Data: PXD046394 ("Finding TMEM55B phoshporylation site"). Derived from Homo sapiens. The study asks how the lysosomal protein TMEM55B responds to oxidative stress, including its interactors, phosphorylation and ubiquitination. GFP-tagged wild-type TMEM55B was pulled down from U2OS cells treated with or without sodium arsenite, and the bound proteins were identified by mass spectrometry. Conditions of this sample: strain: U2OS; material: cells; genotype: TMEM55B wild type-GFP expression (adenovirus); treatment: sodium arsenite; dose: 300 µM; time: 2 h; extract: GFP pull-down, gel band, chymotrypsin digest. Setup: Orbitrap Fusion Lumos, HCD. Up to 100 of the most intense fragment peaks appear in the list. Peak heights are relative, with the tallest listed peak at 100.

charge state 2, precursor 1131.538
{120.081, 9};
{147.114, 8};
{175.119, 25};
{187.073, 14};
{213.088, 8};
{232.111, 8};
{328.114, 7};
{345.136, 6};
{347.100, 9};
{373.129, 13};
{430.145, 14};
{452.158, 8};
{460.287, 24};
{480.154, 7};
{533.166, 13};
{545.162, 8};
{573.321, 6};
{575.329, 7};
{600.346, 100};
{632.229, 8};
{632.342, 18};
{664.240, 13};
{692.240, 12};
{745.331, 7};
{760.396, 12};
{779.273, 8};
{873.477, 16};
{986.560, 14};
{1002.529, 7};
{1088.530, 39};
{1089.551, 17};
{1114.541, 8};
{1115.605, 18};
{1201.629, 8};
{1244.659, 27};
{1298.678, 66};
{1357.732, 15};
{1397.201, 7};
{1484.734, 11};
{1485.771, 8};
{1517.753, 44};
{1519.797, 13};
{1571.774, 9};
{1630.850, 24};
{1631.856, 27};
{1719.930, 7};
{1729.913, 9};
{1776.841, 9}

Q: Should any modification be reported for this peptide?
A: Yes, specifically carbamidomethylation on C5 and carbamidomethylation on C8.

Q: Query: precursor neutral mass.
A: 2261.061 Da, which is the difference m/z − 1.00728 multiplied by 2.

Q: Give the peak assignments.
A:
175.119	y1
460.287	y4
632.342	y6
760.396	y7
873.477	y8
986.560	y9
1115.605	y10
1244.659	y11
1357.732	y12
1517.753	y13
1630.850	y14
1729.913	y15
187.073	b2
373.129	b4
533.166	b5
632.229	b6
745.331	b7
347.100	internal-GEC[Carbamidomethyl]
1631.856	y14 iso1

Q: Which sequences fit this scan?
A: DAGEC[Carbamidomethyl]VIC[Carbamidomethyl]LEELLQGDTIAR
How sure: 0.99
Likely co-fragmented peptide: DPDC[Carbamidomethyl]GFSWPLPEFDPSQIR, charge 2, m/z 1132.01; its peaks: b2 213.088, b3 328.114, b5 545.162, y5 600.346, y9 1088.530, y11 1298.678